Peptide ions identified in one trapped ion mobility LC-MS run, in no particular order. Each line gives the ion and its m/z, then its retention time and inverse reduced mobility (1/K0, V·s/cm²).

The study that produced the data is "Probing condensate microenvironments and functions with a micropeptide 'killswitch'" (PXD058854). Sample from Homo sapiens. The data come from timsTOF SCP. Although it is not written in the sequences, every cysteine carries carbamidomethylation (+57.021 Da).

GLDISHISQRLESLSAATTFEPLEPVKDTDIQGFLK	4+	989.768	59.9	1.080
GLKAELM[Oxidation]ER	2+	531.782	16.6	0.899
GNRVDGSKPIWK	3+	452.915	16.5	0.748
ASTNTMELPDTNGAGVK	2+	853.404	27.7	1.064
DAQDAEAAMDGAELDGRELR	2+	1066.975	31.9	1.328
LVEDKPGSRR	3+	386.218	10.7	0.713
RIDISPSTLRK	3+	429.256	21.8	0.754
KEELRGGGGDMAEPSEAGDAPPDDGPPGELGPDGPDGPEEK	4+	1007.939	28.4	0.907
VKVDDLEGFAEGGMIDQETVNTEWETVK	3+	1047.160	48.4	1.042
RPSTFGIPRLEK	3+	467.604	28.3	0.816
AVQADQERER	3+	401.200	10.6	0.730
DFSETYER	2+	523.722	18.5	0.862
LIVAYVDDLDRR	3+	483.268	37.3	0.777
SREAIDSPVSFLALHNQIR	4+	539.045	42.0	0.813
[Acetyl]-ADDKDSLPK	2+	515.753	15.4	0.869
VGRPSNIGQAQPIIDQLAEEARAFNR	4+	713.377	50.5	0.942
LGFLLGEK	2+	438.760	39.5	0.795
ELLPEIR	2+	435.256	34.5	0.794
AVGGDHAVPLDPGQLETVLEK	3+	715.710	45.8	0.891
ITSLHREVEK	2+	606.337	11.6	0.923
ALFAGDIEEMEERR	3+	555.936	37.5	0.837
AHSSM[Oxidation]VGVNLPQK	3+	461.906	23.9	0.785
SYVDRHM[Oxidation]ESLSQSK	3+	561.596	17.5	0.798
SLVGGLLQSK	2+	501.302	36.2	0.845
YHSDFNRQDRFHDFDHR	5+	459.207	17.6	0.785
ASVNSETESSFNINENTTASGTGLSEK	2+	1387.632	31.3	1.342
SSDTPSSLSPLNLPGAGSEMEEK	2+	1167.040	41.7	1.246
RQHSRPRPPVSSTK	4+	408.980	10.5	0.766
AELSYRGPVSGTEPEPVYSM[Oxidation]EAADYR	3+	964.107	33.2	1.019
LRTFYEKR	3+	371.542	14.2	0.712
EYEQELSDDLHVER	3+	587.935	30.1	0.884
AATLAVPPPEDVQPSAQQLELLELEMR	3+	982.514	56.1	1.089
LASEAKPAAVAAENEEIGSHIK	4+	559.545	25.9	0.904
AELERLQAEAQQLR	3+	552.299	32.2	0.861
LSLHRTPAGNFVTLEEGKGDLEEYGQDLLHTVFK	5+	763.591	56.6	1.016
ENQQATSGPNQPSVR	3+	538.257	12.8	0.850
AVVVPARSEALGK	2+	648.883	20.9	0.995
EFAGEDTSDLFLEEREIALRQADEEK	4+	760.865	42.8	0.997
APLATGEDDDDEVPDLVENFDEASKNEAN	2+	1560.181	47.2	1.422
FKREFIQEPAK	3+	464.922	18.0	0.813
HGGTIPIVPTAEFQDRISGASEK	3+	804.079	38.1	1.054
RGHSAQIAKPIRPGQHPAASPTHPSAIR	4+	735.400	14.1	0.992
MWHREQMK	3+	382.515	11.6	0.680
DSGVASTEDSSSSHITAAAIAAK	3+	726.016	25.9	1.022
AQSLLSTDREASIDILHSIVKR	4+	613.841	44.0	0.843
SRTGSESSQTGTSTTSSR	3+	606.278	10.4	0.797
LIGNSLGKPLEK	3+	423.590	25.2	0.769
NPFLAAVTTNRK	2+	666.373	29.7	1.019
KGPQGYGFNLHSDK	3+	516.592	20.0	0.820
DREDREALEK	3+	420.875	11.1	0.737
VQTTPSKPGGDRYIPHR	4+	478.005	15.0	0.837
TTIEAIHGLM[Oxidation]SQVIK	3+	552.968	46.7	0.827
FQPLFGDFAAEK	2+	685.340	45.6	0.959
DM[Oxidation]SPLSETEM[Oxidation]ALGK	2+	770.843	35.9	1.059
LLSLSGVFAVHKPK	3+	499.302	39.8	0.799
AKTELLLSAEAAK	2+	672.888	27.1	0.992
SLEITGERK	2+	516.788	15.2	0.863
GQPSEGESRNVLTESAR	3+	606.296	17.5	0.837
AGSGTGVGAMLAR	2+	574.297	26.5	0.890
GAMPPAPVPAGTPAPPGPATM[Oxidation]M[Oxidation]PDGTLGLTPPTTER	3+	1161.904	46.6	1.103
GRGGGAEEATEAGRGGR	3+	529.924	10.7	0.845
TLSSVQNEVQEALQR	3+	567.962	40.5	0.829
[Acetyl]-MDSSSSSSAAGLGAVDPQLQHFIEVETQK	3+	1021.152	54.9	1.175
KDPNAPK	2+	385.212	11.6	0.749
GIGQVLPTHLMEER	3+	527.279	38.8	0.790
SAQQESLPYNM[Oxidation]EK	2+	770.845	18.6	1.012
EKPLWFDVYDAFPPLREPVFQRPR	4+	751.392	56.1	0.955
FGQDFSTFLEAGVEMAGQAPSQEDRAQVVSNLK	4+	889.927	56.2	1.108